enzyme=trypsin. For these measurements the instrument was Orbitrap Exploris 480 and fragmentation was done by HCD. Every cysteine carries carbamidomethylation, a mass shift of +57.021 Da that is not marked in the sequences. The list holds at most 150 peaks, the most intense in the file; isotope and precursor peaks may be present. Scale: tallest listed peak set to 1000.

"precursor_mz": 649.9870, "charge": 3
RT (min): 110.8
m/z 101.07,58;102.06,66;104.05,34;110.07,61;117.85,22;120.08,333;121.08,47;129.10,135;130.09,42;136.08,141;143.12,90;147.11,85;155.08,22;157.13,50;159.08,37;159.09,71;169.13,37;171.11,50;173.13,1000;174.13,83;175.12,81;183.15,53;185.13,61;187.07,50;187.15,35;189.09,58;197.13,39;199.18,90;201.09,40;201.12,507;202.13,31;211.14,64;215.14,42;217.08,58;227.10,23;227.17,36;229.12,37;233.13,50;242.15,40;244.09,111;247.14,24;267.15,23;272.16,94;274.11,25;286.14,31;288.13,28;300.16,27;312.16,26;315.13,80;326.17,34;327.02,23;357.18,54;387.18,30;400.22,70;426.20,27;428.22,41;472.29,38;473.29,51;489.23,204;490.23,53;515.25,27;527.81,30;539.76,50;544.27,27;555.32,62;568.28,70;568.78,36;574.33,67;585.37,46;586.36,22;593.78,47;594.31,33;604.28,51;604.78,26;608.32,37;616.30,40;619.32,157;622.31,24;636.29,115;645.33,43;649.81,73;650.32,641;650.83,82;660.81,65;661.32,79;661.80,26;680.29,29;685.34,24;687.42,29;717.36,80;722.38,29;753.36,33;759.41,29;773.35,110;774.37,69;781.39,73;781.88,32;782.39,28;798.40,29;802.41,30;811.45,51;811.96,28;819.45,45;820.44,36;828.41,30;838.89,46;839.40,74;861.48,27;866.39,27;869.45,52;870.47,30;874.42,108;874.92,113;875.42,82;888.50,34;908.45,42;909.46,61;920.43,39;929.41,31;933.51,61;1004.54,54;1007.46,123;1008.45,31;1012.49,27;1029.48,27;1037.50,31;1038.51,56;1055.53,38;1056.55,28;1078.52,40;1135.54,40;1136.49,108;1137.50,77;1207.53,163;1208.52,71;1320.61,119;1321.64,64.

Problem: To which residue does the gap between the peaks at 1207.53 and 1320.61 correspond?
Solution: The gap equals 113.08 and corresponds to leucine or isoleucine (L/I), which has a residue mass of 113.08.

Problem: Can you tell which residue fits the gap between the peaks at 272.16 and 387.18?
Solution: Gap: 115.02 | Match: aspartate (D) | Residue mass: 115.03

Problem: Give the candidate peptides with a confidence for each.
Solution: SLADGAILAESFHFPCGR (prob. 0.99)

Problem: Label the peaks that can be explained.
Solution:
102.06  immonium E
110.07  immonium H
120.08  immonium F
121.08  immonium F isotope
157.13  int(LA-28)
159.08  int(AD-28)
173.13  a2
174.13  a2 isotope
175.12  y1
185.13  int(LA)
187.07  int(AD)
189.09  int(ES-28)
199.18  int(IL-28)
201.09  int(AE)
201.12  b2
202.13  b2 isotope
217.08  int(ES)
227.17  int(IL)
242.15  int(GAI)
244.09  int(ADG)
272.16  b3
300.16  int(LAD)
315.13  int(ADGA)
357.18  int(LADG)
387.18  b4
426.20  b5-18
489.23  y4
490.23  y4 isotope
515.25  b6
604.28  y10^2+
604.78  y10^2+ isotope
636.29  y5
660.81  y11^2+
717.36  y12^2+
773.35  y6
781.39  y14^2+
838.89  y15^2+
839.40  y15^2+ isotope
874.42  y16^2+
874.92  y16^2+ isotope
875.42  y16^2+ 2nd isotope
920.43  y7
1007.46  y8
1008.45  y8 isotope
1136.49  y9
1137.50  y9 isotope
1207.53  y10
1320.61  y11

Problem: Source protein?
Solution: beta-mannosidase (RL4593, Q1MAG2, Rhizobium johnstonii), residues 721 to 738; it is shared, with other genes numbering 14.

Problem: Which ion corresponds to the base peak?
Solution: m/z 173.13 is a2: the first 2 residues (SL), charge 1+, minus CO.

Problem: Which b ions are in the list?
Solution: b2, b3, b4 and b6.

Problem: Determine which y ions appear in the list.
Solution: y1, y4, y5, y6, y7, y8, y9, y10, y11, y12, y14, y15 and y16.